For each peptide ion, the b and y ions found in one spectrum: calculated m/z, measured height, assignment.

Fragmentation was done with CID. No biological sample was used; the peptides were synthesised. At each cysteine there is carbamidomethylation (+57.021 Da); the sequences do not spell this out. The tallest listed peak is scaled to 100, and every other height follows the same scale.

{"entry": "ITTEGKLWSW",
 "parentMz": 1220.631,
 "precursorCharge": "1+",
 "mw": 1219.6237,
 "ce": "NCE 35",
 "productMz": [445.229, 502.251, 630.346, 719.388, 743.430, 776.409, 905.452, 929.509, 1006.499, 1016.541, 1107.547],
 "i": [4, 4, 27, 5, 69, 19, 6, 100, 10, 60, 4],
 "assignment": ["b4", "b5", "b6", "y5", "b7", "y6", "y7", "b8", "y8", "b9", "y9"]}

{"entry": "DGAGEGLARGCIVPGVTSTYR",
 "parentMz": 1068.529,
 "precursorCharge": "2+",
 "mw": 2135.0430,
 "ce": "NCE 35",
 "productMz": [827.401, 853.954, 880.452, 979.521, 982.505, 1011.015, 1256.605, 1309.657],
 "i": [2, 14, 8, 3, 2, 100, 6, 4],
 "assignment": ["b9", "y16++", "y8", "y9", "y19++", "y20++", "b13", "y12"]}

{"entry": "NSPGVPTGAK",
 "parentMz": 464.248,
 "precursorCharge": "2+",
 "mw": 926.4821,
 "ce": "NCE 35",
 "productMz": [202.082, 363.711, 407.227, 455.225, 473.272, 629.362, 726.414],
 "i": [19, 84, 4, 100, 12, 2, 61],
 "assignment": ["b2", "y8++", "y9++", "b5", "y5", "y7", "y8"]}

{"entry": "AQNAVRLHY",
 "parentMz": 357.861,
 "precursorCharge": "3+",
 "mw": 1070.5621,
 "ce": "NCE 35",
 "productMz": [182.081, 200.103, 344.200, 379.719, 432.224, 436.741, 445.751, 500.770],
 "i": [4, 11, 2, 5, 5, 100, 5, 20],
 "assignment": ["y1", "b2", "y5++", "y6++", "y3", "y7++", "b8++", "y8++"]}

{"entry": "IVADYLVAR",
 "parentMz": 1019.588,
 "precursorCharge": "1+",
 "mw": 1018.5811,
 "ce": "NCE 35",
 "productMz": [345.224, 458.309, 562.287, 621.372, 675.371, 736.399, 774.440, 906.504],
 "i": [1, 2, 7, 100, 6, 3, 2, 2],
 "assignment": ["y3", "y4", "b5", "y5", "b6", "y6", "b7", "y8"]}

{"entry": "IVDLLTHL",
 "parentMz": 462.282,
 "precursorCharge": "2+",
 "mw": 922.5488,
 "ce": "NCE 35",
 "productMz": [213.160, 269.161, 328.187, 370.208, 396.734, 405.740, 441.271, 483.293, 554.355, 596.377, 655.403, 711.404, 792.461, 810.472],
 "i": [30, 3, 10, 13, 15, 2, 8, 14, 8, 8, 2, 100, 6, 5],
 "assignment": ["b2", "y2", "b3", "y3", "b7++", "y7++", "b4", "y4", "b5", "y5", "b6", "y6", "b7", "y7"]}

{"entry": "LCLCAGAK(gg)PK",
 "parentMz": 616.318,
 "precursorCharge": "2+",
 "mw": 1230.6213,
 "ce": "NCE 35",
 "productMz": [244.166, 274.122, 343.203, 387.206, 423.219, 479.761, 486.303, 494.739, 543.265, 547.237, 557.341, 559.776, 675.295, 685.399, 746.332, 845.430, 958.514, 988.470, 1085.523, 1118.545],
 "i": [35, 44, 2, 16, 4, 22, 48, 3, 5, 17, 16, 64, 4, 46, 64, 83, 100, 57, 7, 2],
 "assignment": ["y2", "b2", "y6++", "b3", "y7++", "y8++", "y3", "b8++", "b9++", "b4", "y4", "y9++", "b6", "y6", "b7", "y7", "y8", "b8", "b9", "y9"]}

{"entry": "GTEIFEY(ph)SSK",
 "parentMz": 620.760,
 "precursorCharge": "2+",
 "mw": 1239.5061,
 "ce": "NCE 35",
 "productMz": [234.145, 288.119, 321.177, 401.203, 420.662, 541.726, 548.271, 564.207, 592.250, 677.314, 693.249, 840.318, 920.344, 953.402, 1007.376, 1082.444, 1094.408],
 "i": [2, 14, 5, 19, 5, 10, 9, 17, 6, 7, 24, 100, 5, 23, 3, 4, 4],
 "assignment": ["y2", "b3", "y3", "b4", "y6++", "y8++", "b5", "y4", "y9++", "b6", "y5", "y6", "b7", "y7", "b8", "y8", "b9"]}

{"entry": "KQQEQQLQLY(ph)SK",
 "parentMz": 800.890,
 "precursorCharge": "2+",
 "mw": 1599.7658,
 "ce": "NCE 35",
 "productMz": [234.145, 257.161, 385.219, 477.174, 480.234, 506.265, 514.262, 544.263, 562.807, 590.259, 608.784, 642.321, 672.813, 684.321, 718.317, 727.837, 736.843, 770.379, 831.401, 883.463, 959.460, 1011.522, 1087.518, 1124.606, 1216.561, 1344.620, 1367.635, 1454.667, 1472.678],
 "i": [7, 7, 6, 100, 4, 3, 13, 2, 7, 100, 5, 15, 3, 7, 18, 75, 22, 21, 62, 55, 5, 71, 2, 83, 14, 4, 41, 19, 7],
 "assignment": ["y2", "b2", "b3", "y3", "y7++", "b8++", "b4", "y8++", "b9++", "y4", "y9++", "b5", "y10++", "b10++", "y5", "b11++", "y11++", "b6", "y6", "b7", "y7", "b8", "y8", "b9", "y9", "y10", "b10", "b11", "y11"]}

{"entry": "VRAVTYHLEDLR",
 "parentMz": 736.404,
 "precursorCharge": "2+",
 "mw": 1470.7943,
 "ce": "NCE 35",
 "productMz": [256.177, 288.203, 403.230, 414.230, 527.330, 535.293, 592.807, 608.820, 645.357, 649.349, 686.870, 690.393, 782.416, 827.452, 940.536, 945.479, 1046.526, 1069.579, 1145.595, 1184.606, 1216.632, 1297.690],
 "i": [1, 60, 4, 1, 1, 1, 9, 2, 1, 3, 1, 3, 4, 2, 2, 2, 4, 7, 2, 100, 7, 3],
 "assignment": ["b2", "y2", "y3", "b7++", "b5", "b9++", "b10++", "y10++", "y5", "b11++", "y11++", "b6", "y6", "b7", "b8", "y7", "y8", "b9", "y9", "b10", "y10", "b11"]}

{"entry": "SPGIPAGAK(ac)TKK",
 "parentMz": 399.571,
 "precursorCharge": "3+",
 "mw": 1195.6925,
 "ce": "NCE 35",
 "productMz": [147.113, 185.092, 242.114, 337.713, 355.198, 373.232, 421.758, 452.250, 478.300, 506.811, 523.287, 525.801, 546.361, 555.338, 842.509],
 "i": [1, 9, 2, 2, 5, 1, 42, 1, 9, 100, 1, 1, 2, 8, 1],
 "assignment": ["y1", "b2", "b3", "y6++", "b4", "y7++", "y8++", "b5", "y9++", "y10++", "b6", "b11++", "y4", "y11++", "y8"]}

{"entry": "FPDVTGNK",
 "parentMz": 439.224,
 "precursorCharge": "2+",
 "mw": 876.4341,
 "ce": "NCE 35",
 "productMz": [245.128, 318.177, 360.155, 419.225, 459.224, 518.293, 560.271, 633.320, 730.373, 731.336],
 "i": [19, 7, 12, 29, 10, 19, 5, 100, 64, 21],
 "assignment": ["b2", "y3", "b3", "y4", "b4", "y5", "b5", "y6", "y7", "b7"]}

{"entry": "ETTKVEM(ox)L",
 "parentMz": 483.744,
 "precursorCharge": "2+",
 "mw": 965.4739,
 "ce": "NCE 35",
 "productMz": [230.624, 231.098, 279.137, 280.158, 368.699, 408.180, 418.197, 419.223, 460.240, 507.248, 635.343, 688.351, 736.391, 835.387],
 "i": [2, 2, 100, 10, 5, 38, 17, 12, 5, 40, 14, 7, 14, 5],
 "assignment": ["b4++", "b2", "y2", "b5++", "y6++", "y3", "b7++", "y7++", "b4", "y4", "y5", "b6", "y6", "b7"]}